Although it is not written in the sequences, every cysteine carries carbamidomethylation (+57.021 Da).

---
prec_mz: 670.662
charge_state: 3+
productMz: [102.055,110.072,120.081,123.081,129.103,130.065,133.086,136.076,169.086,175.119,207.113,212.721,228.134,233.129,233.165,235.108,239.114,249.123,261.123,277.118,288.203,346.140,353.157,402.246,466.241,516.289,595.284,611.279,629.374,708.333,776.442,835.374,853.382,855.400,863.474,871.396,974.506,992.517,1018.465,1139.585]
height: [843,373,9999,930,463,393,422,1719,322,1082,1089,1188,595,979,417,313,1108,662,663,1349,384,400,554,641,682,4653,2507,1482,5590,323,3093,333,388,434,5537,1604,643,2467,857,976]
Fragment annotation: y1+ (175.119), y2+ (288.203), y3+ (402.246), y4+ (516.289), y5+ (629.374), y6+ (776.442), y7+ (863.474), y8+ (992.517), y9+ (1139.585), b2+ (239.114), b3+ (353.157), b4+ (466.241), b5+ (595.284), b6+ (708.333), b7+ (871.396), b8+ (1018.465), y8-H2O+ (974.506), b7-H2O+ (853.382), int. SF-CO (207.113), int. NL (228.134), int. SF (235.108), int. P(+15.99)Y-CO (249.123), int. P(+15.99)Y (277.118), imm E (102.055), imm H (110.072), imm F (120.081), imm Y (136.076)
Peptide: THNLEP(+15.99)YFESFINNLR (75%); or anything else (25%)

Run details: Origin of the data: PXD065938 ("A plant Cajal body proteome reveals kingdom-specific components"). The sample is from Nicotiana benthamiana. The study isolates plant Cajal bodies from Nicotiana benthamiana leaves by fluorescence-activated nuclei and particle sorting of coilin-GFP-labelled particles and profiles them by label-free proteomics against nuclear input and negative-control samples. TurboID proximity labelling with Cajal body proteins as baits, against free TurboID, complements the isolated proteome. The deposited runs are search-engine peak list partitions, each pooling spectra from all samples of one experiment. The peptides come from proteins digested with trypsin. Fragment m/z values are singly charged equivalents where a charge could be assigned, and as recorded otherwise.